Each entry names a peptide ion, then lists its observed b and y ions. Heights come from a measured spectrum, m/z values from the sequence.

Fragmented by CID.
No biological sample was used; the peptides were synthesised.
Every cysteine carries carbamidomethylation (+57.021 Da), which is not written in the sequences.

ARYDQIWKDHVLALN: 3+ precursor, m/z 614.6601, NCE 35
228.146 (I=0.01) = b_2
246.145 (I=0.06) = y_2
317.182 (I=0.04) = y_3
317.651 (I=0.04) = b_5 2+
374.193 (I=0.04) = b_6 2+
391.209 (I=0.01) = b_3
391.214 (I=0.01) = y_7 2+
430.266 (I=0.03) = y_4
455.261 (I=0.01) = y_8 2+
467.233 (I=0.06) = b_7 2+
506.236 (I=0.07) = b_4
529.334 (I=0.01) = y_5
548.301 (I=0.02) = y_9 2+
588.793 (I=0.03) = b_9 2+
634.294 (I=0.11) = b_5
657.323 (I=0.14) = b_10 2+
666.393 (I=0.02) = y_6
668.872 (I=0.03) = y_11 2+
706.857 (I=0.18) = b_11 2+
726.386 (I=0.01) = y_12 2+
747.378 (I=0.16) = b_6
763.399 (I=0.29) = b_12 2+
781.420 (I=0.02) = y_7
798.918 (I=0.52) = b_13 2+
807.917 (I=0.01) = y_13 2+
855.460 (I=1.00) = b_14 2+
909.515 (I=0.02) = y_8
933.458 (I=0.06) = b_7
1061.553 (I=0.01) = b_8
1095.595 (I=0.02) = y_9
1176.580 (I=0.01) = b_9
1208.679 (I=0.01) = y_10
1313.639 (I=0.01) = b_10

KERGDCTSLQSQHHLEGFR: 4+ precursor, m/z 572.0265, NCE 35
161.597 (I=0.01) = y_2 2+
175.119 (I=0.05) = y_1
190.108 (I=0.01) = y_3 2+
196.103 (I=0.01) = b_5 3+
236.137 (I=0.01) = b_4 2+
249.447 (I=0.02) = b_6 3+
258.145 (I=0.02) = b_2
283.129 (I=0.01) = b_7 3+
293.651 (I=0.07) = b_5 2+
299.156 (I=0.01) = y_7 3+
311.171 (I=0.02) = y_5 2+
312.140 (I=0.03) = b_8 3+
322.187 (I=0.01) = y_2
341.842 (I=0.01) = y_8 3+
370.853 (I=0.04) = y_9 3+
373.666 (I=0.03) = b_6 2+
379.209 (I=0.23) = y_3
379.701 (I=0.23) = y_6 2+
392.521 (I=0.02) = b_10 3+
413.539 (I=0.06) = y_10 3+
414.246 (I=0.04) = b_3
424.190 (I=0.08) = b_7 2+
448.230 (I=0.18) = y_7 2+
451.234 (I=0.11) = y_11 3+
464.217 (I=0.03) = b_12 3+
467.706 (I=0.05) = b_8 2+
471.267 (I=0.02) = b_4
480.244 (I=0.06) = y_12 3+
508.251 (I=0.19) = y_4
509.904 (I=0.11) = b_13 3+
512.260 (I=0.06) = y_8 2+
524.248 (I=0.10) = b_9 2+
555.590 (I=0.64) = b_14 3+
555.776 (I=0.64) = y_9 2+
567.271 (I=0.01) = y_14 3+
586.294 (I=0.07) = b_5
588.277 (I=0.06) = b_10 2+
593.285 (I=0.06) = b_15 3+
605.613 (I=0.02) = y_15 3+
619.805 (I=0.27) = y_10 2+
621.336 (I=0.28) = y_5
624.620 (I=0.04) = y_16 3+
631.793 (I=0.05) = b_11 2+
636.299 (I=0.07) = b_16 3+
655.306 (I=0.06) = b_17 3+
676.347 (I=0.50) = y_11 2+
676.654 (I=0.50) = y_17 3+
704.329 (I=0.05) = b_18 3+
719.668 (I=1.00) = y_18 3+
719.863 (I=1.00) = y_12 2+
746.325 (I=0.02) = b_6
758.394 (I=0.16) = y_6
764.352 (I=0.20) = b_13 2+
770.387 (I=0.19) = y_13 2+
832.882 (I=0.03) = b_14 2+
847.373 (I=0.01) = b_7
850.402 (I=0.16) = y_14 2+
889.424 (I=0.02) = b_15 2+
895.453 (I=0.03) = y_7
934.405 (I=0.01) = b_8
936.426 (I=0.01) = y_16 2+
953.945 (I=0.01) = b_16 2+
982.456 (I=0.01) = b_17 2+
1014.477 (I=0.03) = y_17 2+
1023.512 (I=0.01) = y_8
1047.489 (I=0.01) = b_9
1110.544 (I=0.01) = y_9
1175.547 (I=0.01) = b_10
1238.603 (I=0.01) = y_10
1390.638 (I=0.01) = b_12

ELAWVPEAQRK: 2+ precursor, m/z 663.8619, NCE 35
243.134 (I=0.02) = b_2
303.214 (I=0.01) = y_2
314.171 (I=0.04) = b_3
316.180 (I=0.01) = y_5 2+
364.706 (I=0.05) = y_6 2+
414.240 (I=0.02) = y_7 2+
431.272 (I=0.01) = y_3
500.250 (I=0.09) = b_4
502.310 (I=0.05) = y_4
507.280 (I=0.05) = y_8 2+
542.799 (I=0.11) = y_9 2+
590.809 (I=0.01) = b_10 2+
599.319 (I=0.15) = b_5
599.341 (I=0.15) = y_10 2+
631.352 (I=0.02) = y_5
696.372 (I=0.01) = b_6
728.405 (I=1.00) = y_6
825.414 (I=0.01) = b_7
827.473 (I=0.24) = y_7
896.451 (I=0.01) = b_8
1013.553 (I=0.06) = y_8
1024.510 (I=0.01) = b_9
1084.590 (I=0.03) = y_9
1180.611 (I=0.01) = b_10
1197.674 (I=0.01) = y_10

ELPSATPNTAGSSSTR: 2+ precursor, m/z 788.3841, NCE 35
243.134 (I=0.01) = b_2
276.167 (I=0.01) = y_2
340.187 (I=0.01) = b_3
363.199 (I=0.01) = y_3
383.688 (I=0.01) = y_8 2+
427.219 (I=0.01) = b_4
440.710 (I=0.01) = y_9 2+
450.231 (I=0.02) = y_4
489.236 (I=0.01) = y_10 2+
498.256 (I=0.02) = b_5
537.263 (I=0.01) = y_5
539.760 (I=0.01) = y_11 2+
575.278 (I=0.01) = y_12 2+
594.284 (I=0.06) = y_6
599.304 (I=0.06) = b_6
618.794 (I=0.01) = y_13 2+
665.321 (I=0.02) = y_7
667.321 (I=1.00) = y_14 2+
696.356 (I=0.01) = b_7
723.863 (I=0.01) = y_15 2+
766.369 (I=0.01) = y_8
810.399 (I=0.01) = b_8
880.412 (I=0.01) = y_9
911.447 (I=0.01) = b_9
977.465 (I=0.37) = y_10
982.484 (I=0.01) = b_10
1039.505 (I=0.01) = b_11
1078.512 (I=0.13) = y_11
1126.537 (I=0.01) = b_12
1149.549 (I=0.02) = y_12
1213.570 (I=0.01) = b_13
1236.582 (I=0.01) = y_13
1300.602 (I=0.01) = b_14
1333.634 (I=0.02) = y_14
1401.649 (I=0.01) = b_15
1446.718 (I=0.01) = y_15

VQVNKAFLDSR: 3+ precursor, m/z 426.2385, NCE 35
175.119 (I=0.03) = y_1
228.134 (I=0.15) = b_2
262.151 (I=0.09) = y_2
285.174 (I=0.01) = b_5 2+
319.169 (I=0.03) = y_5 2+
327.203 (I=0.03) = b_3
377.178 (I=0.20) = y_3
394.227 (I=0.09) = b_7 2+
441.246 (I=0.03) = b_4
450.769 (I=0.03) = b_8 2+
475.756 (I=0.10) = y_8 2+
490.262 (I=0.11) = y_4
525.291 (I=1.00) = y_9 2+
569.341 (I=0.02) = b_5
589.320 (I=0.21) = y_10 2+
637.330 (I=0.04) = y_5
640.378 (I=0.04) = b_6
708.367 (I=0.01) = y_6
787.446 (I=0.03) = b_7

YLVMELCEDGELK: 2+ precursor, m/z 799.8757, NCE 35
260.197 (I=0.07) = y_2
277.155 (I=0.33) = b_2
345.669 (I=0.01) = y_6 2+
376.223 (I=0.28) = b_3
389.239 (I=0.07) = y_3
446.261 (I=0.10) = y_4
482.226 (I=0.01) = y_8 2+
507.264 (I=0.06) = b_4
546.747 (I=0.03) = y_9 2+
561.288 (I=0.50) = y_5
612.268 (I=0.09) = y_10 2+
636.306 (I=0.23) = b_5
661.802 (I=0.60) = y_11 2+
690.330 (I=0.32) = y_6
718.344 (I=0.05) = y_12 2+
749.390 (I=0.39) = b_6
850.361 (I=1.00) = y_7
909.421 (I=0.16) = b_7
963.445 (I=0.88) = y_8
1038.464 (I=0.25) = b_8
1092.488 (I=0.81) = y_9
1153.490 (I=0.07) = b_9
1210.512 (I=0.09) = b_10
1223.528 (I=1.00) = y_10
1322.597 (I=0.48) = y_11
1339.554 (I=0.14) = b_11
1435.681 (I=0.02) = y_12
1452.639 (I=0.17) = b_12

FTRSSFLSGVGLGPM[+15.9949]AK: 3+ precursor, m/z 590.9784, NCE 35
183.096 (I=0.01) = y_3 2+
203.116 (I=0.01) = b_3 2+
218.150 (I=0.01) = y_2
249.123 (I=0.01) = b_2
260.133 (I=0.01) = y_5 2+
290.148 (I=0.01) = b_5 2+
316.675 (I=0.02) = y_6 2+
345.186 (I=0.03) = y_7 2+
365.185 (I=0.02) = y_3
394.720 (I=0.05) = y_8 2+
405.224 (I=0.02) = b_3
420.224 (I=0.03) = b_7 2+
423.231 (I=0.05) = y_9 2+
462.238 (I=0.47) = y_4
466.747 (I=0.04) = y_10 2+
492.251 (I=0.11) = b_9 2+
492.257 (I=0.11) = b_4
519.260 (I=1.00) = y_5
523.289 (I=0.04) = y_11 2+
541.785 (I=0.53) = b_10 2+
570.296 (I=0.56) = b_11 2+
579.289 (I=0.21) = b_5
596.823 (I=0.02) = y_12 2+
626.838 (I=0.91) = b_12 2+
632.344 (I=0.24) = y_6
640.339 (I=0.04) = y_13 2+
655.349 (I=0.72) = b_13 2+
689.365 (I=0.63) = y_7
703.875 (I=0.01) = b_14 2+
726.357 (I=0.04) = b_6
777.393 (I=0.07) = b_15 2+
788.433 (I=0.06) = y_8
812.430 (I=0.05) = y_16 2+
812.911 (I=0.05) = b_16 2+
839.441 (I=0.06) = b_7
845.455 (I=0.04) = y_9
926.473 (I=0.04) = b_8
932.487 (I=0.03) = y_10
983.495 (I=0.06) = b_9
1045.571 (I=0.01) = y_11
1082.563 (I=0.02) = b_10
1139.584 (I=0.03) = b_11
1192.639 (I=0.01) = y_12

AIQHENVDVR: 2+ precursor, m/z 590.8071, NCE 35
175.119 (I=0.06) = y_1
185.128 (I=0.05) = b_2
274.187 (I=0.92) = y_2
290.148 (I=0.01) = b_5 2+
301.666 (I=0.01) = y_5 2+
313.187 (I=0.07) = b_3
347.169 (I=0.01) = b_6 2+
366.188 (I=0.01) = y_6 2+
389.214 (I=0.24) = y_3
434.717 (I=0.47) = y_7 2+
450.246 (I=0.16) = b_4
454.217 (I=0.01) = b_8 2+
488.283 (I=0.10) = y_4
498.746 (I=0.23) = y_8 2+
503.751 (I=0.02) = b_9 2+
555.289 (I=0.22) = y_9 2+
579.289 (I=0.24) = b_5
602.326 (I=0.38) = y_5
693.331 (I=0.06) = b_6
731.368 (I=0.55) = y_6
792.400 (I=0.17) = b_7
868.427 (I=1.00) = y_7
907.427 (I=0.88) = b_8
996.486 (I=0.14) = y_8
1006.495 (I=0.15) = b_9
1109.570 (I=0.01) = y_9

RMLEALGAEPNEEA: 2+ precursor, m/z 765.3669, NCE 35
219.098 (I=0.01) = y_2
288.149 (I=0.01) = b_2
348.140 (I=0.01) = y_3
401.233 (I=0.02) = b_3
462.183 (I=0.02) = y_4
486.253 (I=0.01) = b_9 2+
530.276 (I=0.06) = b_4
559.236 (I=0.73) = y_5
601.313 (I=0.11) = b_5
656.322 (I=0.18) = b_12 2+
688.278 (I=0.29) = y_6
714.397 (I=0.39) = b_6
720.843 (I=0.52) = b_13 2+
771.418 (I=0.03) = b_7
816.337 (I=0.22) = y_8
842.455 (I=0.50) = b_8
929.421 (I=0.08) = y_9
971.498 (I=1.00) = b_9
1000.458 (I=0.06) = y_10
1068.551 (I=0.03) = b_10
1129.501 (I=0.02) = y_11
1182.594 (I=0.03) = b_11
1242.585 (I=0.01) = y_12
1311.636 (I=0.07) = b_12
1440.679 (I=0.01) = b_13

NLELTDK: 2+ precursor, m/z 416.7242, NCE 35
147.113 (I=0.27) = y_1
262.140 (I=0.02) = y_2
303.161 (I=0.15) = y_5 2+
357.177 (I=0.01) = b_3
363.187 (I=0.01) = y_3
476.271 (I=0.59) = y_4
571.309 (I=0.03) = b_5
605.314 (I=1.00) = y_5
686.336 (I=0.52) = b_6
718.398 (I=0.01) = y_6